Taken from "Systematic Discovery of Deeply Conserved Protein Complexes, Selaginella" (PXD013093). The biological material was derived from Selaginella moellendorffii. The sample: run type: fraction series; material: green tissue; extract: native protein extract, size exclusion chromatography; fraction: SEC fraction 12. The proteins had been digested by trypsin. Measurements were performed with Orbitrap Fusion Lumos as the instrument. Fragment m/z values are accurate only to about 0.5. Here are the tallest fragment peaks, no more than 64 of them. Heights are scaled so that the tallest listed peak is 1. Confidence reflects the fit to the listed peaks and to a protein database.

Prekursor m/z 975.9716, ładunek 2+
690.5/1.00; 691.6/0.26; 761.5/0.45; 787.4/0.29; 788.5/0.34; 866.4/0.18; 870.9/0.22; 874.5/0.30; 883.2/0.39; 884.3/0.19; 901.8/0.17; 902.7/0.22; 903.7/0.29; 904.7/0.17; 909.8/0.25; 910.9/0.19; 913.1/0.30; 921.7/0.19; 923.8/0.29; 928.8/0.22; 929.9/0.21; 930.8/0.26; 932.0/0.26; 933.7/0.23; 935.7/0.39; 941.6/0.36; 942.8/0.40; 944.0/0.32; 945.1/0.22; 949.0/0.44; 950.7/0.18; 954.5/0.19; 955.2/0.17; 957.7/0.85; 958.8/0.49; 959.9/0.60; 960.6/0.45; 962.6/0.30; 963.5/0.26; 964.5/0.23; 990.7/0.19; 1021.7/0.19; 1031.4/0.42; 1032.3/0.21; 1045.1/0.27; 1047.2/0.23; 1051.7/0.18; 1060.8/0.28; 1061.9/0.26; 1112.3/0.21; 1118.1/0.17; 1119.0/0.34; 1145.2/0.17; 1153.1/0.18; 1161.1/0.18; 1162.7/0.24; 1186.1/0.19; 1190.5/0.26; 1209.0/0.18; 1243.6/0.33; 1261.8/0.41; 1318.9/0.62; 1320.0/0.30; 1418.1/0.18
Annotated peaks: {"690.5": "y6", "761.5": "y7", "874.5": "y8", "1119.0": "y10", "1318.9": "y12", "1418.1": "y13", "1190.5": "b11", "1261.8": "b12", "691.6": "y6+i", "1320.0": "y12+i"}
Peptide: EAGEFVSLDELAPVAM[+15.9949]EK (90%)
Explained intensity: 22%
Backbone bonds with an ion: 6 of 17
Neutral mass: 1949.929 Da